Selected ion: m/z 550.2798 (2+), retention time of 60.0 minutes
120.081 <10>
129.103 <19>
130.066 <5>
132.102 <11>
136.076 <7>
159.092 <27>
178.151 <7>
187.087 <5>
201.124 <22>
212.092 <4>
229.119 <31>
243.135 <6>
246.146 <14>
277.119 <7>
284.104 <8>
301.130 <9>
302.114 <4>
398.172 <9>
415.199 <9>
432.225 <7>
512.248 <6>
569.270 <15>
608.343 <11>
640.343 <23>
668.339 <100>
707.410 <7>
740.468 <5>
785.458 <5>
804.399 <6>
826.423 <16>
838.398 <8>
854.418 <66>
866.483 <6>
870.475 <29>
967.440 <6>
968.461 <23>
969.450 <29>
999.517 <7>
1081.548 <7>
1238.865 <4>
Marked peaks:
* 132.102 = y_1
* 246.146 = y_2
* 432.225 = y_3
* 512.248 = b_4
* 569.270 = b_5
* 668.339 = b_6
* 854.418 = b_7
* 968.461 = b_8
* 229.119 = y_2-NH3
* 415.199 = y_3-NH3
* 640.343 = a_6
* 826.423 = a_7
* 301.130 = internal WN
* 159.092 = immonium W
Best candidate: REPEGVWNL
P(correct): 99%
Theoretical neutral mass: 1098.5458 Da; Precursor mass error: -0.7 ppm; Share of listed intensity explained: 60%; Cleavages seen: 5 of 8; Protein: Zinc finger SWIM domain-containing protein 8 (ZSWIM8, A7E2V4); Position in protein: 342-350
Another precursor seems to contribute: VEYVKSFNI (2+, m/z 549.79): y_5 608.343, y_6 707.410, y_7 870.475, y_8 999.517

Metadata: Sample species: Homo sapiens. Experimental condition: strain: ECN90 beta-cell line; material: pancreatic beta cells; treatment: interferon-alpha; fraction: odd HPLC fractions pool. The peptides went into the measurement without being digested by a protease. Instrument for these spectra: Q Exactive HF.